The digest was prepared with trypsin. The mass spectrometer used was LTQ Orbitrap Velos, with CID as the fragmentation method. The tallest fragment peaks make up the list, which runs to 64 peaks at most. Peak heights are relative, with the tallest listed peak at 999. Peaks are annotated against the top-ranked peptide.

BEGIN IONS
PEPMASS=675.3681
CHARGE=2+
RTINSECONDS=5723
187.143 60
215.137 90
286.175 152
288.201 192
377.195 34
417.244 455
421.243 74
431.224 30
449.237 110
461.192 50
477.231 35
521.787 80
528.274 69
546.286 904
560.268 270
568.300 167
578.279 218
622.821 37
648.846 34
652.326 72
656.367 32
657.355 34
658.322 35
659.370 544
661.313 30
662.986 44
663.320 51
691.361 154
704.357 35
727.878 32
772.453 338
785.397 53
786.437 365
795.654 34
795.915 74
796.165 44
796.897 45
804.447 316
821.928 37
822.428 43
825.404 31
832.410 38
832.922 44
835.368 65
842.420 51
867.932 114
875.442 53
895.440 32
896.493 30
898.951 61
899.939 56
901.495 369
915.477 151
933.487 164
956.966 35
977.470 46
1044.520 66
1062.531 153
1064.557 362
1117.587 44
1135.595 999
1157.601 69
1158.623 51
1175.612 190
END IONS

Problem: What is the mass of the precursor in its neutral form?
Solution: Mass (neutral) 1348.722 Da, computed as (m/z − 1.00728) × 2.

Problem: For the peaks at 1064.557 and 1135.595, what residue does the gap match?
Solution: Here the gap is 71.038, a match for alanine (A) with its residue mass of 71.037.

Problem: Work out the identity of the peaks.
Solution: 187.143 a2, 215.137 b2, 286.175 b3, 288.201 y2, 417.244 y3, 421.243 a4, 431.224 b4-H2O, 449.237 b4, 477.231 IAYE internal, 528.274 y4-H2O, 546.286 y4, 560.268 b5-H2O, 568.300 y9++, 578.279 b5, 659.370 y5, 691.361 b6, 772.453 y6, 786.437 b7-H2O, 804.447 b7, 901.495 y7, 915.477 b8-H2O, 933.487 b8, 1044.520 b9-H2O, 1062.531 b9, 1064.557 y8, 1117.587 y9-H2O, 1135.595 y9, 1157.601 b10-H2O, 1175.612 b10

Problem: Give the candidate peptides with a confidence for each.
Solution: TIAYEILEELR
Match probability: 99%

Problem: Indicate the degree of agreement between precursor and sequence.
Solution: Theoretical m/z = 675.3692, thus error = -1.6 ppm.

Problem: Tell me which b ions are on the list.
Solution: b2, b3, b4, b5, b6, b7, b8, b9 and b10.